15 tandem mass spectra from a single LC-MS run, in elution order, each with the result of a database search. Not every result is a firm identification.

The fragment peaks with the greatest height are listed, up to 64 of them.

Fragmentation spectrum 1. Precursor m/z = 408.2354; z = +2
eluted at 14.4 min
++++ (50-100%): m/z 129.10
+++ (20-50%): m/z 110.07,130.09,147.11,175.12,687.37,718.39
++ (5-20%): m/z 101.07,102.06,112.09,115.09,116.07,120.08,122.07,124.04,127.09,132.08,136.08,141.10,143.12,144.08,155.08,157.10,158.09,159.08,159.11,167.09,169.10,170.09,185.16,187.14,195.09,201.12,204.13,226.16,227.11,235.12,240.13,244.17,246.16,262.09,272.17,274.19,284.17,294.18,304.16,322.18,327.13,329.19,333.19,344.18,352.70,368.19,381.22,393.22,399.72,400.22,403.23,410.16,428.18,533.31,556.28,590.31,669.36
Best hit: KPNDTIK, probability 0.85
Elemental formula: C35H62N10O12
Backbone bonds with an ion: 4 of 6
Ions assigned: 129.10 y_1-H2O | 130.09 y_1-NH3 | 147.11 y_1 | 226.16 b_2 | 327.13 internal-PND | 344.18 y_6^2 | 399.72 parent-NH3^2 | 400.22 parent-NH3^2 iso1 | 428.18 internal-PNDT | 556.28 b_5 | 590.31 y_5 | 669.36 b_6 | 687.37 y_6

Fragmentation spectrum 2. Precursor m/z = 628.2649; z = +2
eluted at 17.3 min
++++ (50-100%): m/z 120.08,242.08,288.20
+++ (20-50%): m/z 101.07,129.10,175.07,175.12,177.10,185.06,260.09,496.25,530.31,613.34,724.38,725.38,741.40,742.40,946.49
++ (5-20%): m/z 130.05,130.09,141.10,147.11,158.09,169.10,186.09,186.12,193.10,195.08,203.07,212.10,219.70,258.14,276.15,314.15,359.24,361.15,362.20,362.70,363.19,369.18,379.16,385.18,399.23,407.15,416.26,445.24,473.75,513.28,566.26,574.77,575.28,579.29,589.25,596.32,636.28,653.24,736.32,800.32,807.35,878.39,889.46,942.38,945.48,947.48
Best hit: (+57.02)-AGQAAFGNM(+15.99)C(+57.02)R, probability 0.35
Ions assigned: 101.07 a_1 | 120.08 immonium F | 158.09 a_2 | 175.12 y_1 | 186.09 b_2 | 314.15 b_3 | 385.18 b_4 | 589.25 y_5-CH4SO | 653.24 y_5 | 736.32 y_6-CH4SO | 800.32 y_6 | 807.35 y_7-CH4SO | 878.39 y_8-CH4SO | 942.38 y_8

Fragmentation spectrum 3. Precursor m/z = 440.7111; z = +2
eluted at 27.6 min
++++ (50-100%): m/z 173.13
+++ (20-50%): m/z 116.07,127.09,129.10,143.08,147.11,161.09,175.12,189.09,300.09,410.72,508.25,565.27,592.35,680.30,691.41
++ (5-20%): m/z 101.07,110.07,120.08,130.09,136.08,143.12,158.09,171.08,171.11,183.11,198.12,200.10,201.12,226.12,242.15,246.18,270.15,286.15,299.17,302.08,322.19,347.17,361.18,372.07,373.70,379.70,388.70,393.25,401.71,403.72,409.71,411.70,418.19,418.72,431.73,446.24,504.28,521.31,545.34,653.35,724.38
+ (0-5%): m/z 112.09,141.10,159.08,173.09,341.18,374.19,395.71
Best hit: SLD(+57.02)FGER, probability 0.45; SLDFGE(+57.02)R, probability 0.10
Ions assigned, assuming the first: 112.09 immonium R-NH3 | 120.08 immonium F | 158.09 y_1-NH3 | 173.13 a_2 | 175.12 y_1 | 183.11 b_2-H2O | 201.12 b_2 | 286.15 y_2-H2O | 361.18 y_3 | 508.25 y_4 | 680.30 y_5

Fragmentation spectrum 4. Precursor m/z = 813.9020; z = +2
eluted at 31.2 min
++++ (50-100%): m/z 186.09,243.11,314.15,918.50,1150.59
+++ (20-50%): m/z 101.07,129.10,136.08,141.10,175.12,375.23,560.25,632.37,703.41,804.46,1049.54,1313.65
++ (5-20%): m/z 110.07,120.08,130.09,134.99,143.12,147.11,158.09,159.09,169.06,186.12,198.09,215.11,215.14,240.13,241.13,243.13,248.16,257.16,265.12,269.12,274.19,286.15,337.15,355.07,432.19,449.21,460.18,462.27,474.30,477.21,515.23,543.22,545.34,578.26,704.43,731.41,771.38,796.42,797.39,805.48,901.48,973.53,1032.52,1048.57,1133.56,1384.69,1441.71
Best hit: (+57.02)-AGGAYTMNTASAVTVR, probability 0.70
Ions assigned: 101.07 a_1 | 136.08 immonium Y | 158.09 a_2 | 175.12 y_1 | 186.09 b_2 | 215.11 a_3 | 243.11 b_3 | 257.16 y_2-NH3 | 265.12 internal-YT | 274.19 y_2 | 286.15 a_4 | 314.15 b_4 | 375.23 y_3 | 449.21 a_5 | 474.30 y_4 | 477.21 b_5 | 545.34 y_5 | 560.25 b_6-H2O | 578.26 b_6 | 632.37 y_6 | 703.41 y_7 | 804.46 y_8 | 901.48 y_9-NH3 | 918.50 y_9 | 1032.52 y_10-NH3 | 1049.54 y_10 | 1133.56 y_11-NH3 | 1150.59 y_11 | 1313.65 y_12 | 1384.69 y_13 | 1441.71 y_14

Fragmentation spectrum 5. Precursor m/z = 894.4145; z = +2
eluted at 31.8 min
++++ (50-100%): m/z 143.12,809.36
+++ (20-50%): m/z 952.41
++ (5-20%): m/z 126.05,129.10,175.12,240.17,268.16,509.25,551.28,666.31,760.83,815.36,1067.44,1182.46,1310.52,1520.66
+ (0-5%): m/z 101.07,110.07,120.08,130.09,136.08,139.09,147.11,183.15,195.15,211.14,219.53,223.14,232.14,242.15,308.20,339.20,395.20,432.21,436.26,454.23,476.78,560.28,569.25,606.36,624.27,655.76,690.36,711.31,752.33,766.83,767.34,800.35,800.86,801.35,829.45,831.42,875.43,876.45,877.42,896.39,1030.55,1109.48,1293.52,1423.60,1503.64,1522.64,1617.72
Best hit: (+57.02)-LPPLQDDGPSSDNYGR, probability 0.85
Elemental formula: C75H114N22O29
Backbone bonds with an ion: 13 of 15
Ions assigned: 101.07 immonium Q | 136.08 immonium Y | 143.12 a_1 | 175.12 y_1 | 183.15 internal-PL-CO | 211.14 internal-PL | 232.14 y_2 | 240.17 a_2 | 242.15 internal-LQ | 268.16 b_2 | 308.20 internal-PPL | 339.20 internal-PLQ | 395.20 y_3 | 436.26 internal-PPLQ | 454.23 internal-PLQD | 509.25 y_4 | 551.28 internal-PPLQD | 569.25 internal-PLQDD | 606.36 b_5 | 624.27 y_5 | 655.76 y_12^2 | 666.31 internal-PPLQDD | 711.31 y_6 | 752.33 y_14-NH3^2 | 760.83 y_14^2 | 800.35 y_15-H2O^2 | 800.86 y_15-H2O^2 iso1 | 809.36 y_15^2 | 875.43 b_8-H2O | 952.41 y_9 | 1067.44 y_10 | 1182.46 y_11 | 1310.52 y_12 | 1423.60 y_13 | 1503.64 y_14-NH3 | 1520.66 y_14 | 1617.72 y_15

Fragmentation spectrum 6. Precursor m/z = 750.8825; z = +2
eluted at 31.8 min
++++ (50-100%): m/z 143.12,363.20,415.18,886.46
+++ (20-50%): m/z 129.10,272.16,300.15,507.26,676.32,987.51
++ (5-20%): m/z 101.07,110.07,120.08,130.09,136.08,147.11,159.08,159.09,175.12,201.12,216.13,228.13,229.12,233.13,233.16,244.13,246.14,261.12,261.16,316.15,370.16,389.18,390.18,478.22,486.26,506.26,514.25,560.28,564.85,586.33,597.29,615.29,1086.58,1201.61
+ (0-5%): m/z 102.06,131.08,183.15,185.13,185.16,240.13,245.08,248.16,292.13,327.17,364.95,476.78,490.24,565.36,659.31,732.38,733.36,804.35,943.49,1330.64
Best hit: (+57.02)-IEDVTPIPTDSTR, probability 0.85
Elemental formula: C63H105N17O25
Backbone bonds with an ion: 9 of 12
Ions assigned: 102.06 immonium E | 143.12 a_1 | 175.12 y_1 | 201.12 internal-VT | 245.08 internal-ED | 272.16 a_2 | 300.15 b_2 | 316.15 internal-DVT | 363.20 y_3 | 415.18 b_3 | 478.22 y_4 | 486.26 a_4 | 514.25 b_4 | 597.29 b_5-H2O | 615.29 b_5 | 676.32 y_6 | 886.46 y_8 | 987.51 y_9 | 1086.58 y_10 | 1201.61 y_11 | 1330.64 y_12

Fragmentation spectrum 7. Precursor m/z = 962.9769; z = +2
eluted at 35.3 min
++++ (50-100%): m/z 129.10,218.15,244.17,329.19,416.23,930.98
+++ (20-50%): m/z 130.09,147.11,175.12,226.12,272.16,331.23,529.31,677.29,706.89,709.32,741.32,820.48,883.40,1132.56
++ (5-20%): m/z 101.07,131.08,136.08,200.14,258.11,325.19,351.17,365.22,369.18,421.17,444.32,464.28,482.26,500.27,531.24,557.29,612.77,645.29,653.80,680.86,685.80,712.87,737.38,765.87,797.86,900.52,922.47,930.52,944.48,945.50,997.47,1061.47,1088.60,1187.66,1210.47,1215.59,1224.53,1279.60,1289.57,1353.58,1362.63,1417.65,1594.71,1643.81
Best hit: no reliable match

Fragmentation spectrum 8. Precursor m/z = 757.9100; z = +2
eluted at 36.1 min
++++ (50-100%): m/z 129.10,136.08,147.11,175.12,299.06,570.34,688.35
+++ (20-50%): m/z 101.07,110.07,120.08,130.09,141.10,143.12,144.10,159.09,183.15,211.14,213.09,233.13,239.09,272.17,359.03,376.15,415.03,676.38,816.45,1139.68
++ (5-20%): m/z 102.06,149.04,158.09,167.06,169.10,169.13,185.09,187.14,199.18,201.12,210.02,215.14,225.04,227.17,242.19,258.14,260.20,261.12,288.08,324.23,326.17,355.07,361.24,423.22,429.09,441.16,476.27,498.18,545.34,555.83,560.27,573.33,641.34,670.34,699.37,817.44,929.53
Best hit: YPDPLIKPN(+0.98)DTIK, probability 0.98
Elemental formula: C70H111N15O22
Backbone bonds with an ion: 10 of 12
Ions assigned: 129.10 y_1-H2O | 130.09 y_1-NH3 | 136.08 immonium Y | 147.11 y_1 | 233.13 a_2 | 242.19 y_2-H2O | 260.20 y_2 | 261.12 b_2 | 324.23 internal-PLI | 326.17 internal-DPL | 361.24 y_3 | 376.15 b_3 | 423.22 internal-PDPL | 476.27 y_4 | 570.34 y_10^2 | 670.34 y_6-H2O | 676.38 y_12^2 | 688.35 y_6 | 699.37 b_6 | 816.45 y_7 | 929.53 y_8 | 1139.68 y_10

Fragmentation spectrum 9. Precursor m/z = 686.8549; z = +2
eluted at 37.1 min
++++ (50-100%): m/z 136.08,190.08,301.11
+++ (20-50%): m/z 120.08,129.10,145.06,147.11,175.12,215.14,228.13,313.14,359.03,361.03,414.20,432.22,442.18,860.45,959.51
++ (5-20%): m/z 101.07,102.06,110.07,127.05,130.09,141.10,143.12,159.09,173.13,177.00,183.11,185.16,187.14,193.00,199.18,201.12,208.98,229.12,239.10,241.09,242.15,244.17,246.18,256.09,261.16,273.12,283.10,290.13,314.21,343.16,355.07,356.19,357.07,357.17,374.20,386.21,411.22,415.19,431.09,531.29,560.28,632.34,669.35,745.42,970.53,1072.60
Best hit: (+57.02)-DQIVDLTVGNNK, probability 0.65; D(+57.02)QIVDLTVGNNK, probability 0.05
Ions assigned, assuming the first: 101.07 immonium Q | 129.10 y_1-H2O | 130.09 y_1-NH3 | 145.06 a_1 | 147.11 y_1 | 261.16 y_2 | 273.12 a_2 | 283.10 b_2-H2O | 301.11 b_2 | 314.21 internal-LTV | 386.21 a_3 | 414.20 b_3 | 415.19 y_4-NH3 | 432.22 y_4 | 531.29 y_5 | 632.34 y_6 | 745.42 y_7 | 860.45 y_8 | 959.51 y_9 | 1072.60 y_10

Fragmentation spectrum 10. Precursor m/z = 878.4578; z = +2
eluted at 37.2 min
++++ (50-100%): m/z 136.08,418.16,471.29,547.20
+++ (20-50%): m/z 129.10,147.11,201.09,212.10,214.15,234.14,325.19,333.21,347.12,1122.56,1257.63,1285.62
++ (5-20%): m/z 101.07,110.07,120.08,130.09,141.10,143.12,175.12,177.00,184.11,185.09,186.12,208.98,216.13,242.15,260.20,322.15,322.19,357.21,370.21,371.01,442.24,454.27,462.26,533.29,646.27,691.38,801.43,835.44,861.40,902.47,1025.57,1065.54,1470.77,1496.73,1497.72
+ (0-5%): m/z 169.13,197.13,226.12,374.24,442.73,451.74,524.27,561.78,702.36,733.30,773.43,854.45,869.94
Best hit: (+57.02)-RVEPYVTYGYPNLK, probability 0.40; RVE(+57.02)PYVTYGYPNLK, probability 0.25
Ions assigned, assuming the first: 129.10 y_1-H2O | 130.09 y_1-NH3 | 136.08 immonium Y | 147.11 y_1 | 260.20 y_2 | 325.19 internal-PNL | 357.21 y_3-NH3 | 374.24 y_3 | 442.24 b_3 | 442.73 b_7-H2O^2 | 451.74 b_7^2 | 454.27 y_4-NH3 | 471.29 y_4 | 524.27 b_8-H2O^2 | 561.78 b_9^2 | 691.38 y_6 | 702.36 b_5 | 773.43 a_6 | 801.43 b_6 | 854.45 y_7 | 869.94 parent-NH3^2 | 902.47 b_7 | 1065.54 b_8 | 1122.56 b_9 | 1257.63 a_10 | 1285.62 b_10 | 1496.73 b_12

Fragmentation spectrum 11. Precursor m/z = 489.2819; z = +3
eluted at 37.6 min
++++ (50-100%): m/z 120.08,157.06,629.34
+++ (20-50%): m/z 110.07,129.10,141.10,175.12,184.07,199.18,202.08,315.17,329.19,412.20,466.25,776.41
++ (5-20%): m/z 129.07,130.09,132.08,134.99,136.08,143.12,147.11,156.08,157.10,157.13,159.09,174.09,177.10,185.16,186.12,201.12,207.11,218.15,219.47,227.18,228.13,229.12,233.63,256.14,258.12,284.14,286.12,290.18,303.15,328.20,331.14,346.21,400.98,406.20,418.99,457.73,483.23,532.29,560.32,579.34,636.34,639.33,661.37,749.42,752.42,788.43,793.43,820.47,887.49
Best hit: K(+57.02)QFVIDVLHPGR, probability 0.25; (+57.02)-KQFVIDVLHPGR, probability 0.15
Ions assigned, assuming the first: 110.07 immonium H | 120.08 immonium F | 175.12 y_1 | 233.63 y_4^2 | 328.20 b_5-H2O^2 | 329.19 y_3 | 466.25 y_4 | 560.32 b_4 | 579.34 y_5 | 661.37 y_6-NH3 | 776.41 y_7-NH3 | 788.43 b_6 | 793.43 y_7 | 887.49 b_7

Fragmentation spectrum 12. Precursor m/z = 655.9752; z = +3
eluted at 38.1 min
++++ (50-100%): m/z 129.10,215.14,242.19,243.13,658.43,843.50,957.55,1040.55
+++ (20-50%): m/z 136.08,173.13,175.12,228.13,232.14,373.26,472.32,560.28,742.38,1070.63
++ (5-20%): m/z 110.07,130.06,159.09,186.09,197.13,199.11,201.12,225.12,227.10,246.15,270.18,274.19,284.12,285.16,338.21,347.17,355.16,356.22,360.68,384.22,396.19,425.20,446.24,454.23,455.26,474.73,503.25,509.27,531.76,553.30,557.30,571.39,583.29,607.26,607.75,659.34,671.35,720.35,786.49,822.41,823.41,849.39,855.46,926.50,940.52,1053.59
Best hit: SIPEGAVVC(+47.98)NVEHHVGDR, probability 0.75
Ions assigned: 110.07 immonium H | 173.13 a_2 | 175.12 y_1 | 201.12 b_2 | 270.18 a_3 | 347.17 y_3 | 360.68 y_6^2 | 425.20 y_7^2 | 446.24 y_4 | 474.73 y_8^2 | 531.76 y_9^2 | 583.29 y_5 | 607.26 y_10^2 | 720.35 y_6 | 849.39 y_7

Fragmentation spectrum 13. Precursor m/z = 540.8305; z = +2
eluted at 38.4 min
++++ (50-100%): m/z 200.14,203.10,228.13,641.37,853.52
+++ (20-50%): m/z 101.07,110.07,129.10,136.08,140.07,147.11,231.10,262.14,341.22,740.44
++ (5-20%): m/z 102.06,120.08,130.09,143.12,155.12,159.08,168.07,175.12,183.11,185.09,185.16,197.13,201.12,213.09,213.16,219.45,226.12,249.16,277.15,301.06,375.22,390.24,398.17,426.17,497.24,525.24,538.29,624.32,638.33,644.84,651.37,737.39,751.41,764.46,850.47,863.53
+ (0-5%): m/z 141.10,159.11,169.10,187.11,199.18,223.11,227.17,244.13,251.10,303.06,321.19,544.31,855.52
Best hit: (+57.02)-AVLVPALQGR, probability 0.65
Ions assigned: 101.07 a_1 | 141.10 internal-PA-CO | 169.10 internal-PA | 175.12 y_1 | 185.16 internal-VL-CO | 197.13 internal-VP | 200.14 a_2 | 213.16 internal-VL | 228.13 b_2 | 321.19 y_6^2 | 341.22 b_3 | 641.37 y_6 | 740.44 y_7 | 853.52 y_8

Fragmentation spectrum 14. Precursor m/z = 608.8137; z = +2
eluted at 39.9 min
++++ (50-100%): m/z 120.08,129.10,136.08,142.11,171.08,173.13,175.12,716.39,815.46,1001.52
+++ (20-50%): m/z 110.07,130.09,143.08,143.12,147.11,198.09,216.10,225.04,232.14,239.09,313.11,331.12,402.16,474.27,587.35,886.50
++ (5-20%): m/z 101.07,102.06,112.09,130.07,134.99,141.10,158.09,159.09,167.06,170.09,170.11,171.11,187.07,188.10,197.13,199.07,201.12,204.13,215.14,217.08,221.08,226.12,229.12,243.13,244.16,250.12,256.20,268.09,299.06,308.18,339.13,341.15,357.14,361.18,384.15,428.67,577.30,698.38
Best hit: (+57.02)-GTDAVEILEGR, probability 0.75
Ions assigned: 102.06 immonium E | 112.09 immonium R-NH3 | 143.12 internal-AV-CO | 158.09 y_1-NH3 | 171.11 internal-AV | 175.12 y_1 | 187.07 internal-DA | 188.10 a_2 | 198.09 b_2-H2O | 199.07 internal-TD-H2O | 201.12 internal-VE-CO | 215.14 internal-EI-CO | 216.10 b_2 | 217.08 internal-TD | 229.12 internal-VE | 232.14 y_2 | 243.13 internal-EI | 313.11 b_3-H2O | 331.12 b_3 | 361.18 y_3 | 384.15 b_4-H2O | 402.16 b_4 | 474.27 y_4 | 587.35 y_5 | 698.38 y_6-H2O | 716.39 y_6 | 815.46 y_7 | 886.50 y_8 | 1001.52 y_9

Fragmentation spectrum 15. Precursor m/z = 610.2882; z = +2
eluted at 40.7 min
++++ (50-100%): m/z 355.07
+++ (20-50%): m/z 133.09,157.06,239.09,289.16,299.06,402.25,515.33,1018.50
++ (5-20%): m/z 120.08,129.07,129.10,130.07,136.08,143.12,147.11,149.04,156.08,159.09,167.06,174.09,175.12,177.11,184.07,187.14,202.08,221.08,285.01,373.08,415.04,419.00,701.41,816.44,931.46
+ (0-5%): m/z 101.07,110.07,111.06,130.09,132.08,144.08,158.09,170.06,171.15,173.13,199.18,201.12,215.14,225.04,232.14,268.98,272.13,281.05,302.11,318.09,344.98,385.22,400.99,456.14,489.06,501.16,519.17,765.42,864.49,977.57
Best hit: (+57.02)-GSSDDWLIGGR, probability 0.70
Ions assigned: 158.09 y_1-NH3 | 159.09 immonium W | 174.09 a_2 | 175.12 y_1 | 184.07 b_2-H2O | 202.08 b_2 | 232.14 y_2 | 272.13 y_3-NH3 | 289.16 y_3 | 318.09 internal-SDD | 385.22 y_4-NH3 | 402.25 y_4 | 501.16 b_5-H2O | 515.33 y_5 | 519.17 b_5 | 701.41 y_6 | 816.44 y_7 | 931.46 y_8 | 1018.50 y_9

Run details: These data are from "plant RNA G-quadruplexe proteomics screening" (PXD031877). This sample is of Arabidopsis thaliana origin. Experimental condition: material: 7-day-old seedling lysate. Cleaved with trypsin. MS used: Q Exactive HF-X.